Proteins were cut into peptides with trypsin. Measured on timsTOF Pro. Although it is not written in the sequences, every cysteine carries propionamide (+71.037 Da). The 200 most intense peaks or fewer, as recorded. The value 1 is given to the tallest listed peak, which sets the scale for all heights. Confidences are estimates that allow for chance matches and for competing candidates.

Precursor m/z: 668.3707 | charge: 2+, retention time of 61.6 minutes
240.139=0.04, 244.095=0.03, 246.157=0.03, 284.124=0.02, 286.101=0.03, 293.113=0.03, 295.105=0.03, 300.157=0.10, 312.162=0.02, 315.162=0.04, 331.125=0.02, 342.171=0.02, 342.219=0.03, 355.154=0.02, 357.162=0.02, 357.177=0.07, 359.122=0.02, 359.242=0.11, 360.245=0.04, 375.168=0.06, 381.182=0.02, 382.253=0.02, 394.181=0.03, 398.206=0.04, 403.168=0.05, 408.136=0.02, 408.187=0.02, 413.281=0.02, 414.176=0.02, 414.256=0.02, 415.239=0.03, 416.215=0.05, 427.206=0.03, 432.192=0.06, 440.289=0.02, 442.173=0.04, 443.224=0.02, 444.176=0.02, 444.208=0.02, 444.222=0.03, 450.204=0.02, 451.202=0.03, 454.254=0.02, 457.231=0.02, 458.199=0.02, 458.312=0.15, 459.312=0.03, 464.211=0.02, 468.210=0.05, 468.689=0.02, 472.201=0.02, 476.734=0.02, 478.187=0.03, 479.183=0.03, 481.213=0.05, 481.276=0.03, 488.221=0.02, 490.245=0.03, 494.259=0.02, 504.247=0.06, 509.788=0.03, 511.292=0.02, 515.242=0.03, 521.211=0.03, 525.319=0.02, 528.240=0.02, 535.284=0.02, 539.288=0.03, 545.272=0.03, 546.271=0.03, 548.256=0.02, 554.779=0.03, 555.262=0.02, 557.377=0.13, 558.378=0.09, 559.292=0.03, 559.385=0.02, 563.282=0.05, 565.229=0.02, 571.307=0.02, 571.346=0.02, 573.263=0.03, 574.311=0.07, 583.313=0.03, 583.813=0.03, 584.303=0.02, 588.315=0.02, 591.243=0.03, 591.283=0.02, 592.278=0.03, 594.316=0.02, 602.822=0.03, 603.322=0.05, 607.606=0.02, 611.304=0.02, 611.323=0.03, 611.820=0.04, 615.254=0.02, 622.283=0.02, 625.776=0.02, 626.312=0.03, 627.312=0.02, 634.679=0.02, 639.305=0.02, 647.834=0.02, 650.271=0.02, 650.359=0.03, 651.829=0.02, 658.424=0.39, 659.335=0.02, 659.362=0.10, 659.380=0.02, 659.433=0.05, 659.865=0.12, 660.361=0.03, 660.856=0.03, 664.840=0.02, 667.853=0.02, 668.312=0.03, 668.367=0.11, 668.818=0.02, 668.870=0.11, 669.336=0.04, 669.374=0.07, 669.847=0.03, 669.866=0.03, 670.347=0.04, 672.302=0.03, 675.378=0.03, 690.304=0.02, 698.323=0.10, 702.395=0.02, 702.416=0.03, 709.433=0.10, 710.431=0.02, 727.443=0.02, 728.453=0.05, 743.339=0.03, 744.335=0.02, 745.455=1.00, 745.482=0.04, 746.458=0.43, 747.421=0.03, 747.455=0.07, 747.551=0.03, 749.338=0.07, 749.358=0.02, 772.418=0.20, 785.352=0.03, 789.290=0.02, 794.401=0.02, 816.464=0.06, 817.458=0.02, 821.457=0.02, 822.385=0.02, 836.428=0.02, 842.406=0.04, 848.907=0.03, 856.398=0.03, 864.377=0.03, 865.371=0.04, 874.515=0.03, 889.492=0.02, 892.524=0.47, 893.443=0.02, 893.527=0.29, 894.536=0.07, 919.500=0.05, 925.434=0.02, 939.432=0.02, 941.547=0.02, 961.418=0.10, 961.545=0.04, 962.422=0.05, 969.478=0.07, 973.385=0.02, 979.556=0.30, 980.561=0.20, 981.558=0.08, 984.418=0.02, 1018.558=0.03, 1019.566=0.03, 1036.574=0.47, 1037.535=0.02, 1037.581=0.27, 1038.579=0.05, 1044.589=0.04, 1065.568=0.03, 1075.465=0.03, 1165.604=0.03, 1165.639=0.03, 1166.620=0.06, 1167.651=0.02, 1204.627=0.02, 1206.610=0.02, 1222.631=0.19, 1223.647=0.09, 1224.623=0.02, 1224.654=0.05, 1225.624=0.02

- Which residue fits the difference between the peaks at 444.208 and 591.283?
  Here the gap is 147.075, a match for phenylalanine (F) with its residue mass of 147.068.

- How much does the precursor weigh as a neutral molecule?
  In daltons, 1334.727, from (m/z − 1.00728) × 2.

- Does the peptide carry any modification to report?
  The answer is no.

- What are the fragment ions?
  246.157 y_2
300.157 b_3
331.125 int. GEGS
342.219 y_3-NH3
357.177 b_4
359.242 y_3
360.245 y_3+i
416.215 a_5
444.208 b_5
458.312 y_4
459.312 y_4+i
481.276 y_9-H2O(2+)
509.788 y_10-H2O(2+)
557.377 y_5
558.378 y_5+i
559.385 y_5+2i
563.282 a_6
573.263 b_6-H2O
574.311 y_11-H2O(2+)
583.313 y_11(2+)
583.813 y_11(2+)+i
591.283 b_6
602.822 y_12-H2O(2+)
611.820 y_12(2+)
658.424 y_6
659.362 prec-H2O(2+)
659.865 prec-H2O(2+)+i
660.361 prec-H2O(2+)+2i
668.367 prec(2+)
668.870 prec(2+)+i
669.374 prec(2+)+2i
727.443 y_7-H2O
745.455 y_7
746.458 y_7+i
874.515 y_8-H2O
892.524 y_8
893.527 y_8+i
894.536 y_8+2i
961.545 y_9-H2O
979.556 y_9
980.561 y_9+i
981.558 y_9+2i
1018.558 y_10-H2O
1019.566 y_10-H2O+i
1036.574 y_10
1037.581 y_10+i
1038.579 y_10+2i
1165.604 y_11
1204.627 y_12-H2O
1222.631 y_12

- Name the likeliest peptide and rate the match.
  LGEGSFSTVVLAR (prob. 99%)